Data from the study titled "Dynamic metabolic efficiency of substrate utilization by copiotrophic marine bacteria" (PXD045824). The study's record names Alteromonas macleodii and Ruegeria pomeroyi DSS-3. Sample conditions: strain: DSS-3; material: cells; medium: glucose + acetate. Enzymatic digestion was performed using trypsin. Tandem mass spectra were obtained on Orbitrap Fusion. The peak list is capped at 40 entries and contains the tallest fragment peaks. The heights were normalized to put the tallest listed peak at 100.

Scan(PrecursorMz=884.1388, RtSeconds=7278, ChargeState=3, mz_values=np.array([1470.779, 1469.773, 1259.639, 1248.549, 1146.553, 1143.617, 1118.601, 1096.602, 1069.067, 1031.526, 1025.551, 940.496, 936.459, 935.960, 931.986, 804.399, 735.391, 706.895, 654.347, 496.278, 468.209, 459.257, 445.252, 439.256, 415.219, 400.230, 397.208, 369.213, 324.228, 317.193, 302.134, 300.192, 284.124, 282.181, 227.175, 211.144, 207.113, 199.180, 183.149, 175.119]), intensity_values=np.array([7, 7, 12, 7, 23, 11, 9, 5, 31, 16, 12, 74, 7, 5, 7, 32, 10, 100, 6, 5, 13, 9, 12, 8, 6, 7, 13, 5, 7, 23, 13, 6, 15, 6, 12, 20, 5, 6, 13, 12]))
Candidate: EATLVSGLPPTGDPGTRIETLLDAAR
Confidence: 0.90
Modified residues: none
Molecular formula: C114H192N32O40
Intensity explained: 66%
Bonds covered: 8 of 25
Source protein: Xylose repressor, putative (SPO0860, Q5LV42)
Location: 270-295
Precursor neutral mass: 2649.395 Da
Order taken from the database: E1-T3, G7-L8, P9-D13, P14-D23
What each peak is:
- 175.119: y1
- 183.149: internal LP-CO
- 199.180: internal LL-CO
- 211.144: internal LP
- 227.175: internal LL
- 282.181: internal LVS-H2O
- 284.124: b3-H2O
- 300.192: internal LVS
- 302.134: b3
- 317.193: y3
- 397.208: b4-H2O
- 415.219: b4
- 468.209: internal PPTGD
- 496.278: b5-H2O
- 706.895: y13²⁺
- 931.986: y18-NH3²⁺
- 940.496: y18²⁺
- 1025.551: y20²⁺
- 1069.067: y21²⁺
- 1118.601: y22²⁺